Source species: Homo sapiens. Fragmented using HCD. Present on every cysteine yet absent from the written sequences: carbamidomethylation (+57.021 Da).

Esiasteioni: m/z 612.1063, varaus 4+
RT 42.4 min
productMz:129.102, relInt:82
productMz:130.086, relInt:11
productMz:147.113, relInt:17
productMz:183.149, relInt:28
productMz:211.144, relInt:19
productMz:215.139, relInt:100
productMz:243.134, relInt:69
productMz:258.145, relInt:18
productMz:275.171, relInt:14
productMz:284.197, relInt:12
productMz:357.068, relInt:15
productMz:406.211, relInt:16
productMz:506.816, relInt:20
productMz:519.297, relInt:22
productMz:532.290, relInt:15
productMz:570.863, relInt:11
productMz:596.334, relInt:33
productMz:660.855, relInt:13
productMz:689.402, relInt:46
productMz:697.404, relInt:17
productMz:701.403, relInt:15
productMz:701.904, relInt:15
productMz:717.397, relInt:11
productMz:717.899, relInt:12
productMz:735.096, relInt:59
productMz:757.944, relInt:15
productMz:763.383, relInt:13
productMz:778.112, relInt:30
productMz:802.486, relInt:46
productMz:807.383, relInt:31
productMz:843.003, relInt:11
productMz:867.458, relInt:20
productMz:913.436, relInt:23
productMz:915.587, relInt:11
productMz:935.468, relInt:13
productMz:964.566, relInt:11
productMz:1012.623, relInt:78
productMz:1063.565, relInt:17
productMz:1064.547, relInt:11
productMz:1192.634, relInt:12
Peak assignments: [(129.102, "y1-H2O"), (130.086, "y1-NH3"), (147.113, "y1"), (183.149, "internal PI-CO"), (211.144, "internal PI"), (215.139, "a2"), (243.134, "b2"), (258.145, "y2-NH3"), (275.171, "y2"), (284.197, "internal IIG"), (406.211, "y3"), (506.816, "y9 2+"), (519.297, "y4"), (570.863, "y10 2+"), (689.402, "y6"), (697.404, "y19 3+"), (717.397, "b13 2+"), (717.899, "b13 2+ M+1"), (735.096, "y20 3+"), (778.112, "y21 3+"), (802.486, "y7"), (1012.623, "y9")]
Top candidate: LELSRPHGDTAKKPIIGILMQK
Posterior probability: 99%
PTMs: none | Formula: C109H189N31O30S | Precursor mass error: +1.0 ppm | Intensity explained: 71% | Bonds covered: 11 of 21 | Order taken from the database: S4-K12, P14-I15, G17-I18